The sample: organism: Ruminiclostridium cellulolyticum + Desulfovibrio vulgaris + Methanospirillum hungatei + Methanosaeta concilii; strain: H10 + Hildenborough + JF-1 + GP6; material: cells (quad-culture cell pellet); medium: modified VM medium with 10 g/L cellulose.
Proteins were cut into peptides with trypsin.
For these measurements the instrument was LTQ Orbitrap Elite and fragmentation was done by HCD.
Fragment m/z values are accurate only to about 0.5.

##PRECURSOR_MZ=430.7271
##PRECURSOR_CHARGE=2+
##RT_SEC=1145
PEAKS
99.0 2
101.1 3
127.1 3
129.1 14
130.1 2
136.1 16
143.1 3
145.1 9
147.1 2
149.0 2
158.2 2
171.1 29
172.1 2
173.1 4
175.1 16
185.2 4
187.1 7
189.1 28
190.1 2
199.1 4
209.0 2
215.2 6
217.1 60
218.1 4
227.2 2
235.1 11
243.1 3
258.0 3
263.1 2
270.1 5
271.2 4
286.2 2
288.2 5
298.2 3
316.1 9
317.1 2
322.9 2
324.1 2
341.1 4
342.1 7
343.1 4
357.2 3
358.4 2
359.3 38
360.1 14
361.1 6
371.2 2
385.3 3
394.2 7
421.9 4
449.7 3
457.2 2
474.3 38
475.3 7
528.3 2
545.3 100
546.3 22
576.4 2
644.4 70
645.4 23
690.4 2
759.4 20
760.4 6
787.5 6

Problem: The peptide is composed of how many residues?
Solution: Peptide length = 8 residues.

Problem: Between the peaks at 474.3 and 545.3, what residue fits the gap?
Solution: Peak-to-peak difference 71.0; matches alanine (A), residue mass 71.0.

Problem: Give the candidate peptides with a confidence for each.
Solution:
#1 TDVADALR - 0.99

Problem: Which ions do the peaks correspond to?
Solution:
y5+: 545.3
y6+: 644.4
b2+: 217.1
y4+: 474.3
y3+: 359.3
a2+: 189.1
y6+ M+1: 645.4
y5+ M+1: 546.3
y7+: 759.4
y1+: 175.1
b3+: 316.1
y4+ M+1: 475.3
y3-NH3+: 342.1
y7+ M+1: 760.4
y2-H2O+: 270.1
b2-H2O+: 199.1
b3-H2O+: 298.2
y1-NH3+: 158.2
y5-NH3+: 528.3

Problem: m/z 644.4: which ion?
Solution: At m/z 644.4: y6+, corresponding to the last 6 residues (VADALR), charge 1+.

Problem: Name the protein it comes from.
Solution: S-adenosylmethionine synthase (metK, B8I4C1, Ruminiclostridium cellulolyticum), residues 384 to 391.